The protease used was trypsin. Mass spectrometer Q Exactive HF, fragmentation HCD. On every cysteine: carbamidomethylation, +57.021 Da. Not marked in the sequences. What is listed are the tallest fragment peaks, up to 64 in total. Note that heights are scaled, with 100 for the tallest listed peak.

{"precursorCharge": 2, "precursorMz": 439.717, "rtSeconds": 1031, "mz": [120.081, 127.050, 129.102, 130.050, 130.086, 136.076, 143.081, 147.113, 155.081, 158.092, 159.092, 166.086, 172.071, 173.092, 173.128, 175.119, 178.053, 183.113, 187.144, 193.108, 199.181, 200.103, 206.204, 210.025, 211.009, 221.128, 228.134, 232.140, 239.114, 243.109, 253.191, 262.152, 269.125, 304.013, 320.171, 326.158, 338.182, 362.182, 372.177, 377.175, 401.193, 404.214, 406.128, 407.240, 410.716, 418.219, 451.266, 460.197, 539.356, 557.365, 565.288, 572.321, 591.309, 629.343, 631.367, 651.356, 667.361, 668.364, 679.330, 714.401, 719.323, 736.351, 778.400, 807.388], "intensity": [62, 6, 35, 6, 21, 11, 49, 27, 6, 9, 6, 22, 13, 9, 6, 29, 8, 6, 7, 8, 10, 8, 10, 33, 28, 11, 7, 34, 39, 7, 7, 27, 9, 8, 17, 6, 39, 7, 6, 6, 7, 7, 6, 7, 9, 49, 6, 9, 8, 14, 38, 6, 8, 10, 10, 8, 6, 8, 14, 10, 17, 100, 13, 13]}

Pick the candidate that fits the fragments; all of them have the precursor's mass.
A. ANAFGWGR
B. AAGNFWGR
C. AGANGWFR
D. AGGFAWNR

B, which is AAGNFWGR. Matched b and y ion counts: 4 for A, 9 for B, 5 for C and 2 for D.

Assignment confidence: almost certain
Peak assignments:
mz,ion
120.081,imm. F
143.081,b2+
158.092,y1-NH3+
159.092,imm. W
172.071,internal GN
175.119,y1+
200.103,b3+
232.140,y2+
243.109,internal AGN
401.193,y3-NH3+
418.219,y3+
565.288,y4+
679.330,y5+
719.323,y6-NH3+
736.351,y6+
807.388,y7+